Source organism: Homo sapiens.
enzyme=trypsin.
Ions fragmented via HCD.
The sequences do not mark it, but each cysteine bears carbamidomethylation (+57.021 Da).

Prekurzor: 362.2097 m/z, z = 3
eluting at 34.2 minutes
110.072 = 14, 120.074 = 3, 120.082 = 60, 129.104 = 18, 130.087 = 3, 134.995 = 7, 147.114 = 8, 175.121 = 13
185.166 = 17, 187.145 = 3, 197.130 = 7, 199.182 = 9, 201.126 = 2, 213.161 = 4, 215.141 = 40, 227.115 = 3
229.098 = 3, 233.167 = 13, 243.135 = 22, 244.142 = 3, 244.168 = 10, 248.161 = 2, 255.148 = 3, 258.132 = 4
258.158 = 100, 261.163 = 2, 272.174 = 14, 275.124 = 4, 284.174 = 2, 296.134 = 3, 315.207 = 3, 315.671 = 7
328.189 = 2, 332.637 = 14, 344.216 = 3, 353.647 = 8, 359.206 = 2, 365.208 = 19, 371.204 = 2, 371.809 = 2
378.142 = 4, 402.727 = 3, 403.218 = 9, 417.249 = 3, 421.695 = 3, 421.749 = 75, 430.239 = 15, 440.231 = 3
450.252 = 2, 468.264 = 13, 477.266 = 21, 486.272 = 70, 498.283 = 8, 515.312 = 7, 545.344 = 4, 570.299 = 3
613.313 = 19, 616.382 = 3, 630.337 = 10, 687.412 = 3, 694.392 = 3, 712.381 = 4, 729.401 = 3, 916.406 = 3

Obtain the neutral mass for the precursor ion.
Take the m/z, subtract 1.00728, multiply what remains by 3, and you get 1083.607 Da.

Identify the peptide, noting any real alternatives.
1) LELVDSRPR [99%]

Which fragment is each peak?
258.158 -> y(4)++, 421.749 -> y(7)++, 486.272 -> y(8)++, 215.141 -> a(2), 243.135 -> b(2), 477.266 -> y(8)-H2O++, 365.208 -> y(6)++, 613.313 -> y(5)-NH3, 185.166 -> int. LV-CO, 272.174 -> y(2), 175.121 -> y(1), 630.337 -> y(5), 498.283 -> y(4)-NH3, 315.671 -> y(5)++, 515.312 -> y(4), 712.381 -> y(6)-NH3, 213.161 -> int. LV, 729.401 -> y(6), 255.148 -> y(2)-NH3, 244.142 -> int. SR, 328.189 -> int. LVD

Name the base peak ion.
The ion at m/z 258.158 is y(4)++, corresponding to the last 4 residues (SRPR), charge 2+.

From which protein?
Tumor necrosis factor receptor superfamily member 8 (TNFRSF8, P28908), residues 433 to 441.

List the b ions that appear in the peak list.
b2.

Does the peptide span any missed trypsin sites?
No site was missed.